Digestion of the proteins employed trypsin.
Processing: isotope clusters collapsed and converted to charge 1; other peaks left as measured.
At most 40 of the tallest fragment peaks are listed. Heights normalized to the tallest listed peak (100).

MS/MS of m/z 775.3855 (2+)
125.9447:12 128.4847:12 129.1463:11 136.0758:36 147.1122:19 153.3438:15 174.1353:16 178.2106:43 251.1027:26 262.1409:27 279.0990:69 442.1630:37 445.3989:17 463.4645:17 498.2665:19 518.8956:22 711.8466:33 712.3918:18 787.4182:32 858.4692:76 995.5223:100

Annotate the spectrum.
147.1122: y(1), 262.1409: y(2), 787.4182: y(7), 858.4692: y(8), 995.5223: y(9), 498.2665: y(9)^2, 279.0990: b(2), 442.1630: b(3), 712.3918: y(6)-H2O, 251.1027: a(2), 136.0758: imm Y

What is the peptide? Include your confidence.
DYYLHAGQLQVDK, 99%

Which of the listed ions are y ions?
y1, y2, y7, y8 and y9.

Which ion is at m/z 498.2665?
At m/z 498.2665: y(9)^2, corresponding to the last 9 residues (HAGQLQVDK), charge 2+.

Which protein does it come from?
Glucocorticoid-induced transcript 1 protein-like (LOC113498542, A0A7E5W1I8, Trichoplusia ni), residues 100 to 112.